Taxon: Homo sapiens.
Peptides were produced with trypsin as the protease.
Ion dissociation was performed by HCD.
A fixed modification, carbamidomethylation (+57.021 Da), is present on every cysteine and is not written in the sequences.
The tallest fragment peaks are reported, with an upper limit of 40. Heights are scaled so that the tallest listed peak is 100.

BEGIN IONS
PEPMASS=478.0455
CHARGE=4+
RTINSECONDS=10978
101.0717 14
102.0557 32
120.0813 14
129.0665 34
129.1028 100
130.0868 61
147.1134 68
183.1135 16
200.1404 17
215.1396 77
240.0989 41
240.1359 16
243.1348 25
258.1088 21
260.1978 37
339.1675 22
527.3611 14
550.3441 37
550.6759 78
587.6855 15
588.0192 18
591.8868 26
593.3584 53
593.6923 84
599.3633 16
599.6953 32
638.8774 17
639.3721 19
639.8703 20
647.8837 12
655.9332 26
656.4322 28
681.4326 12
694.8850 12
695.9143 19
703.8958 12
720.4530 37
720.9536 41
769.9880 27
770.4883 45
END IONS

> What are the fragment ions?
101.0717,imm(Q)
102.0557,imm(E)
129.1028,y1-H2O
130.0868,y1-NH3
147.1134,y1
215.1396,a2
243.1348,b2
260.1978,y2
527.3611,y9++
591.8868,y10++
599.3633,y15+++
599.6953,y15+++ iso1
655.9332,y11++
656.4322,y11++ iso1
695.9143,b12-H2O++
720.4530,y12++
720.9536,y12++ iso1
769.9880,y13++
770.4883,y13++ iso1

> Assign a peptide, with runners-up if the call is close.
{"LEQVEKELLRVAQILK": "99%"}

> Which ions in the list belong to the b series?
b2.